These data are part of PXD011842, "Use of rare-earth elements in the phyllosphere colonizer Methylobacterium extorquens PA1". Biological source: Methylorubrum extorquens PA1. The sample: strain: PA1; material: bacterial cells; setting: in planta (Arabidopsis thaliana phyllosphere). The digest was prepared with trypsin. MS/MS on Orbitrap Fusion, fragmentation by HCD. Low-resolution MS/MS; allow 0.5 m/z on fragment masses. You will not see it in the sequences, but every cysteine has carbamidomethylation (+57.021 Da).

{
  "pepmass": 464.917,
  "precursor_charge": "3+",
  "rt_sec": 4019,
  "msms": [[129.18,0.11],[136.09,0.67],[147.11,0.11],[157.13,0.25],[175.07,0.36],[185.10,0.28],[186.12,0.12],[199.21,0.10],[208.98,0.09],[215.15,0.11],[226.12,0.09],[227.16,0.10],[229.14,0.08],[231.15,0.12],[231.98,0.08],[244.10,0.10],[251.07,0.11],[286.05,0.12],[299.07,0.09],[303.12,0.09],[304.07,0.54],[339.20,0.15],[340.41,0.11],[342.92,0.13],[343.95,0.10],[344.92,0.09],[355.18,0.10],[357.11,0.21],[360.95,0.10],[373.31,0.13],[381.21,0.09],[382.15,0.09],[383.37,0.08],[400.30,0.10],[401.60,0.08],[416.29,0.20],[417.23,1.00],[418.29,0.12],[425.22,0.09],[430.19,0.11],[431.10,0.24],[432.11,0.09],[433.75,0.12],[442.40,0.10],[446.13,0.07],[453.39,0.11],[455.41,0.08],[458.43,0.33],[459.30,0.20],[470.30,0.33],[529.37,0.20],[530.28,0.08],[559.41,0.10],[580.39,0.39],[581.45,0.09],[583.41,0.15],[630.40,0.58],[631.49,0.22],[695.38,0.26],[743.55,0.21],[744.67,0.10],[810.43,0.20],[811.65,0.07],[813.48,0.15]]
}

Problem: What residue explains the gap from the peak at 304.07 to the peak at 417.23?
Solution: The difference is 113.16, which corresponds to leucine or isoleucine (L/I), residue mass 113.08.

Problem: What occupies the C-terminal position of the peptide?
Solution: Arginine [R].

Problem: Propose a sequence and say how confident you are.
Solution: DKLLLDDYLER
Conf.: confident

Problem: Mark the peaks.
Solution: y1 175.07, y2 304.07, y3 417.23, y4 580.39, y5 695.38, y6 810.43, b2 244.10, b4 470.30, b5 583.41, b7 813.48, y1-H2O 157.13, y10-H2O^2 630.40, b2-H2O 226.12, b2-NH3 227.16, b3-H2O or y5-H2O^2 339.20, imm(Y) 136.09, y3 M+1 418.29, y4 M+1 581.45

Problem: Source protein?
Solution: Parvulin-like PPIase (KEC54_08565, A0AAX3WLX1), residues 120 to 130; number of other genes with the same peptide: 2.

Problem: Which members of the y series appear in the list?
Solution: y1, y2, y3, y4, y5 and y6.

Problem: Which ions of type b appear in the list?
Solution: b2, b4, b5 and b7.